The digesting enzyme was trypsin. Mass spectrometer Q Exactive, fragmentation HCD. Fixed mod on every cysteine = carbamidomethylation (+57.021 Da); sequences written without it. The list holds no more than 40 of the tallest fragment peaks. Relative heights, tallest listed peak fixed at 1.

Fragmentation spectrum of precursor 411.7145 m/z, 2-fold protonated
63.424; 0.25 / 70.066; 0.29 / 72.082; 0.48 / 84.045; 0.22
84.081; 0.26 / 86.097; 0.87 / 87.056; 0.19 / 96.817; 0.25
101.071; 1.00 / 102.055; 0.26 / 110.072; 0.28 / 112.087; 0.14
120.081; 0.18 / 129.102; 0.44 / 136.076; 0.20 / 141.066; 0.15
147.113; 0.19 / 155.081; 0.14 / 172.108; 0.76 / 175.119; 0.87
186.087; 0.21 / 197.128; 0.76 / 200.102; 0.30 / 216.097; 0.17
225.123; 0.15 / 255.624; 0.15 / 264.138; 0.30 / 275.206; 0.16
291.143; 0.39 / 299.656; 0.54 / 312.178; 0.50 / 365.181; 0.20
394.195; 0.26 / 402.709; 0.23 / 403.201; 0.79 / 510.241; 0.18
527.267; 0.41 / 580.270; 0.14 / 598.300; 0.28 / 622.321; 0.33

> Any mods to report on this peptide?
Yes, this peptide has cyclisation to pyroglutamate on the N-terminus.

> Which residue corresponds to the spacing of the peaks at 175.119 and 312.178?
Delta = 137.059; match: histidine (H) (residue mass 137.059).

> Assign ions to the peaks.
84.045: a1 | 86.097: imm L/I | 87.056: imm N | 101.071: imm Q | 110.072: imm H | 112.087: imm R-NH3 | 175.119: y1 | 186.087: AN internal | 197.128: a2 | 216.097: NT internal | 225.123: b2 | 255.624: y4-NH3^2 | 264.138: y4^2 | 291.143: y5-NH3^2 | 299.656: y5^2 | 312.178: y2 | 402.709: prec-H2O^2 | 403.201: prec-NH3^2 | 510.241: y4-NH3 | 527.267: y4 | 598.300: y5

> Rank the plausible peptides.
{"(pyro)-QLANTHR": "90%"}

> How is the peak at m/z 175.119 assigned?
The m/z 175.119 peak is y1, meaning the last residue (R), charge 1+.